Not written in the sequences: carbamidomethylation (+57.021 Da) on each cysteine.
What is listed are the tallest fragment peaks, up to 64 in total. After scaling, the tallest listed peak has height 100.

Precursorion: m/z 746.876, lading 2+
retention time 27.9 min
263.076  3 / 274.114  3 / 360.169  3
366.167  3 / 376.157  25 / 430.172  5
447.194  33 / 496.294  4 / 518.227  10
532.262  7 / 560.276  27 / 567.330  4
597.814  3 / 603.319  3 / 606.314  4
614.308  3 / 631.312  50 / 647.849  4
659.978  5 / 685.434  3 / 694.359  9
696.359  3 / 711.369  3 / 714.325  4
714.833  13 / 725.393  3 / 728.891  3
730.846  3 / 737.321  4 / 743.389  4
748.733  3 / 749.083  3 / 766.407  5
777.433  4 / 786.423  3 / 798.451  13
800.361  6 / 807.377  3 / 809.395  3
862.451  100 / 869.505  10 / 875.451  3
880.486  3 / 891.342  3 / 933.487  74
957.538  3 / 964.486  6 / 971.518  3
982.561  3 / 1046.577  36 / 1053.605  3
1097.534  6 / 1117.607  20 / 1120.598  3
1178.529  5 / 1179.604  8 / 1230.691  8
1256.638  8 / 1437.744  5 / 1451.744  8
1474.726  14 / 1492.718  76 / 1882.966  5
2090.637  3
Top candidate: DM(+15.99)LAIAPATSIAM(+15.99)R - probable, 90%
PTMs: oxidation on M2 and oxidation on M13
Molecular formula: C62H109N17O21S2
Calculated monoisotopic mass: 1491.7425 Da
Matched intensity: 57%
Cleavages seen: 6 of 13
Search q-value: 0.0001
Neutral mass: 1491.737 Da
Order taken from the database: D1-M2, P7-A8, T9-R14
Explained peaks:
m/z 376.157: b_3
m/z 447.194: b_4
m/z 560.276: b_5
m/z 603.319: a_6
m/z 631.312: b_6
m/z 694.359: y_6
m/z 798.451: y_8-CH4SO
m/z 862.451: y_8
m/z 933.487: y_9
m/z 1046.577: y_10
m/z 1053.605: y_11-CH4SO
m/z 1117.607: y_11
m/z 1230.691: y_12

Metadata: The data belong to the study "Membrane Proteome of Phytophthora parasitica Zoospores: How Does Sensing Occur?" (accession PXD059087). Organism(s): Phytophthora nicotianae. Experimental condition: material: zoospore flagella membrane fraction; time: zoospore stage; medium: V8 liquid medium, then 2% water agar for 7 days, zoospores released in water; extract: membrane-enriched (Mem-PER), SDS-PAGE gel band in-gel tryptic digest. Digest: trypsin. The mass spectrometer used for acquisition was timsTOF Pro.